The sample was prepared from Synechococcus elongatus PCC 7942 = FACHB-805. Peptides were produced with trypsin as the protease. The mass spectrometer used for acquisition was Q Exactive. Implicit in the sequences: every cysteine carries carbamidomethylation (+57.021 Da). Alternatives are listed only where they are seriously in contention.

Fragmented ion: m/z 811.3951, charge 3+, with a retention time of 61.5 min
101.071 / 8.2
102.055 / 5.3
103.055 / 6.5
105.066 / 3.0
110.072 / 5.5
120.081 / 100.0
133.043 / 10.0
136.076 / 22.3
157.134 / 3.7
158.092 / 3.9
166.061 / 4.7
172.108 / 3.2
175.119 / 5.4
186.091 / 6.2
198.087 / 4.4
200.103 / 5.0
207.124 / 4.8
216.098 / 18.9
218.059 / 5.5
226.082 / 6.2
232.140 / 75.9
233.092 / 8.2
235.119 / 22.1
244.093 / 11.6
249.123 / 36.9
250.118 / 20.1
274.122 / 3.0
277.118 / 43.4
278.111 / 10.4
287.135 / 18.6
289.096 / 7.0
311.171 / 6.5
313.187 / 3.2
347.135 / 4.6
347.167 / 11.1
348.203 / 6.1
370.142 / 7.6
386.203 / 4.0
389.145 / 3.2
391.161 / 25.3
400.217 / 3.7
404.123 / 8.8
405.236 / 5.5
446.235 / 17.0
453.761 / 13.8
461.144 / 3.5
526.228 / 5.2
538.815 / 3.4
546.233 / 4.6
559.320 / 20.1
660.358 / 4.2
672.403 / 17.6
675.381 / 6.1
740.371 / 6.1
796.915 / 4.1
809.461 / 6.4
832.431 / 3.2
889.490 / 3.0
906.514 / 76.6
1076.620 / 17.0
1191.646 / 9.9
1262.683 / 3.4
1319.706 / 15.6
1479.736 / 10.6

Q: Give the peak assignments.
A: 101.071 = imm(Q) | 102.055 = imm(E) | 110.072 = imm(H) | 120.081 = imm(F) | 133.043 = imm(C(cam)) | 136.076 = imm(Y) | 158.092 = y1-NH3 | 172.108 = internal-QA-CO | 175.119 = y1 | 198.087 = internal-SQ-H2O | 200.103 = internal-QA | 207.124 = internal-PH-CO | 216.098 = internal-SQ | 218.059 = internal-CG | 226.082 = internal-EN-H2O | 232.140 = y2 | 235.119 = internal-PH | 244.093 = internal-EN | 249.123 = a2 | 250.118 = internal-NY-CO | 274.122 = internal-LC | 277.118 = b2 | 278.111 = internal-NY | 287.135 = internal-SQA | 289.096 = internal-CGA | 313.187 = internal-QAL | 347.167 = y3 | 348.203 = internal-LPH | 391.161 = b3 | 400.217 = internal-SQAL | 404.123 = internal-CGAD | 405.236 = y7^2 | 446.235 = y4 | 453.761 = y8^2 | 538.815 = y10^2 | 559.320 = y5 | 660.358 = y13^2 | 672.403 = y6 | 675.381 = internal-PHLIVD | 740.371 = y14^2 | 796.915 = y15^2 | 809.461 = y7 | 832.431 = y16^2 | 889.490 = y8-NH3 | 906.514 = y8 | 1076.620 = y10 | 1191.646 = y11 | 1262.683 = y12 | 1319.706 = y13 | 1479.736 = y14

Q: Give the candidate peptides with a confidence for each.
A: FENYSQALCGADGLPHLIVDGR 99%

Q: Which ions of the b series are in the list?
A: b2 and b3.